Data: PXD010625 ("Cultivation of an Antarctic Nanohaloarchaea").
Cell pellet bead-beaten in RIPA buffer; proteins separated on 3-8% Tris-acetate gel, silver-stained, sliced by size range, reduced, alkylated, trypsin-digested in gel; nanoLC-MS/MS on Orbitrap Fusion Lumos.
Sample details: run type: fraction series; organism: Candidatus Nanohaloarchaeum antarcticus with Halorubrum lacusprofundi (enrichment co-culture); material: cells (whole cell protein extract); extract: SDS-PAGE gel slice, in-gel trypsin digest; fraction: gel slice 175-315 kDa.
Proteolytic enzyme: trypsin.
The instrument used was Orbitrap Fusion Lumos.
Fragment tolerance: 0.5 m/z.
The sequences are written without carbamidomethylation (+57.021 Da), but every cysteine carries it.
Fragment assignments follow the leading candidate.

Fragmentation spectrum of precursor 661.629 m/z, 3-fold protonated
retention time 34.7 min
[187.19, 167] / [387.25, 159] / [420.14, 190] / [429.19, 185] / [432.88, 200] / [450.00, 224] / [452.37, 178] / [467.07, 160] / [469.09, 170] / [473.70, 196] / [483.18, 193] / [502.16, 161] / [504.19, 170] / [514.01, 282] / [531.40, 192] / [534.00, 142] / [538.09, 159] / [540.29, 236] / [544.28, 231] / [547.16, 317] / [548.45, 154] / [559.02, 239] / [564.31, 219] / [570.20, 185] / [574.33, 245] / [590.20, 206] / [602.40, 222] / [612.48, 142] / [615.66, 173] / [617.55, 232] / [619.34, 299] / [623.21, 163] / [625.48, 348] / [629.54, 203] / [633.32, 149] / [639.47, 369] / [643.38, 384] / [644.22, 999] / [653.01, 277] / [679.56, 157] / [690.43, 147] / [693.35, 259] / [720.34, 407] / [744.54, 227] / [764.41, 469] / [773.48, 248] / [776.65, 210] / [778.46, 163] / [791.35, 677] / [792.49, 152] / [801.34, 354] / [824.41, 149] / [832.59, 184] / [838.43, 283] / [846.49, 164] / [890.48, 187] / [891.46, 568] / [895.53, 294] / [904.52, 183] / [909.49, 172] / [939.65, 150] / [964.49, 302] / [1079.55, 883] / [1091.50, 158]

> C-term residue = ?
That is arginine (R).

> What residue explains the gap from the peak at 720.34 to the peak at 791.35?
The observed gap, 71.01, agrees with the residue mass of alanine (A), 71.04.

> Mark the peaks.
619.34 → y4+
720.34 → y5+ +T
791.35 → y6+ +A
904.52 → y7+ +I
187.19 → b2+ +AD
801.34 → b7+
964.49 → b8+ +Y
483.18 → b8++
1079.55 → b9+ +D
540.29 → b9++
639.47 → y10-H2O++
473.70 → b8-H2O++
531.40 → b9-H2O++
792.49 → y6+ isotope

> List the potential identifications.
ADDDRDLYDIATWEER
Assignment confidence: high, 99%

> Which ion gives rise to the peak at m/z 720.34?
The peak at m/z 720.34 is the ion y5+, which here means the last 5 residues (TWEER), charge 1+.

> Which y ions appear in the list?
y4, y5, y6 and y7.

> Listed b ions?
b2, b7, b8 and b9.

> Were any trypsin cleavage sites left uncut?
Missed sites: 1, after R5.